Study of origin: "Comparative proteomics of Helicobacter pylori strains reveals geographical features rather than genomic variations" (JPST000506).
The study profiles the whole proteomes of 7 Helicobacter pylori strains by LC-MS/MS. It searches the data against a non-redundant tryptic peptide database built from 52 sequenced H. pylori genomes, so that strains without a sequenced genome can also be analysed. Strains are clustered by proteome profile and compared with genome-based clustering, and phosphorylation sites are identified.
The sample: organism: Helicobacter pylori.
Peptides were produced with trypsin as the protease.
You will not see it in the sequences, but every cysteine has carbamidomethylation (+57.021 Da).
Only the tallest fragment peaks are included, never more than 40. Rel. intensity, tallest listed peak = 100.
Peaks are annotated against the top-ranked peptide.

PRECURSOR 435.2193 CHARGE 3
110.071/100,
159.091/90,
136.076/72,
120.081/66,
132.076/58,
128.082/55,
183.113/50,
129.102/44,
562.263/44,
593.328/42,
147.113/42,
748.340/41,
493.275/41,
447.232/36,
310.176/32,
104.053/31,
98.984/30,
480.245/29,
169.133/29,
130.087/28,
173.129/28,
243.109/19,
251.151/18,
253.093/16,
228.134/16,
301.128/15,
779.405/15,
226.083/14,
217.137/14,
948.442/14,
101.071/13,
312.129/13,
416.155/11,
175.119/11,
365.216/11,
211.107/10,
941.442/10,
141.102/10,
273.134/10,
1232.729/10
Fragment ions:
147.113  y1+ +K
310.176  y2+ +Y
447.232  y3+ +H
562.263  y4+ +D
748.340  y5+ +W
228.134  b2+ +LN
129.102  y1-H2O+
130.087  y1-NH3+
211.107  b2-NH3+
243.109  int NQ
253.093  int DH
273.134  int HY-CO
301.128  int HY
416.155  int DHY
101.071  Q immonium
110.071  H immonium
136.076  Y immonium
159.091  W immonium
Best match: LNQSLWDHYK (0.99)
Modifications: none; Chemical formula: C60H86N16O17; Calculated mass: 1302.6357 Da; Bonds covered: 6 of 9; From protein: Probable chromosome-partitioning protein ParB (parB, O25758); Protein positions: 252-261; Species: Helicobacter pylori; Neutral mass: 1302.636 Da